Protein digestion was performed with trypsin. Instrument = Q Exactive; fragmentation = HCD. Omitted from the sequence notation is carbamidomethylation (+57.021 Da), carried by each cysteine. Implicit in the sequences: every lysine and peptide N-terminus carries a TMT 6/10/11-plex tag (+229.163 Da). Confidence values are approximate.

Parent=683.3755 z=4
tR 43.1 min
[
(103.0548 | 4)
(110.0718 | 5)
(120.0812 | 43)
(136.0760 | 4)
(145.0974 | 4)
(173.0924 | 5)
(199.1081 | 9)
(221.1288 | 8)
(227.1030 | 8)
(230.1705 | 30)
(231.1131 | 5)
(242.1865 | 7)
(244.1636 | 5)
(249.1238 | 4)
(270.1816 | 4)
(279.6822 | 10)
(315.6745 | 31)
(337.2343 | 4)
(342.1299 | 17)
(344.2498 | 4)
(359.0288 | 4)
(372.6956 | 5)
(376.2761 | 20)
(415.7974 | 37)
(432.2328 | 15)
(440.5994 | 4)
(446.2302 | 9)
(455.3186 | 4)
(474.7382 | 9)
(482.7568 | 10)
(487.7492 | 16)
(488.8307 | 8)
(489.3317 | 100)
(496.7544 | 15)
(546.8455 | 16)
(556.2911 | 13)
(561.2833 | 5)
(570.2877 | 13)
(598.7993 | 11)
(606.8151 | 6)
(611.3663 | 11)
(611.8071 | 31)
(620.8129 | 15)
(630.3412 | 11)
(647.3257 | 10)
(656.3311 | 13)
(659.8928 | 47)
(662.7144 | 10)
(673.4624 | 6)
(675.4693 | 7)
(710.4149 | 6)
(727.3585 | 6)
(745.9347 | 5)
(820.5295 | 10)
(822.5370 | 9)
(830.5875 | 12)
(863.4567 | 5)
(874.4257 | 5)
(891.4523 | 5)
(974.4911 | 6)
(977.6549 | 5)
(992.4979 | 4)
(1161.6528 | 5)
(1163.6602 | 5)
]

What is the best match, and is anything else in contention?
REDGGFTFTATPEDFPKK
How sure: 99%

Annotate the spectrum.
489.3317 -> y4++ | 659.8928 -> y7++ | 120.0812 -> imm(F) | 415.7974 -> y3++ | 315.6745 -> b3++ | 611.8071 -> b9-H2O++ | 230.1705 -> intact tag | 376.2761 -> y1+ | 342.1299 -> int. PED | 487.7492 -> b7-H2O++ | 546.8455 -> y5++ | 496.7544 -> b7++ | 620.8129 -> b9++ | 656.3311 -> b10++ | 570.2877 -> b8++ | 830.5875 -> y3+ | 611.3663 -> y6++ | 630.3412 -> b3+ | 647.3257 -> b10-H2O++ | 446.2302 -> b6++ | 199.1081 -> int. TP | 227.1030 -> int. PE | 221.1288 -> int. FT-CO | 710.4149 -> y8++ | 727.3585 -> b5-NH3+ | 974.4911 -> b7-H2O+ | 173.0924 -> int. TA | 231.1131 -> int. FT-H2O | 745.9347 -> y9++ | 863.4567 -> a6+ | 561.2833 -> b8-H2O++ | 977.6549 -> y4+ | 372.6956 -> b5++ | 874.4257 -> b6-NH3+ | 891.4523 -> b6+ | 249.1238 -> int. FT | 145.0974 -> int. TA-CO | 455.3186 -> int. PK | 992.4979 -> b7+

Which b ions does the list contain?
b3, b5, b6, b7, b8, b9 and b10.

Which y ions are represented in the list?
y1, y3, y4, y5, y6, y7, y8 and y9.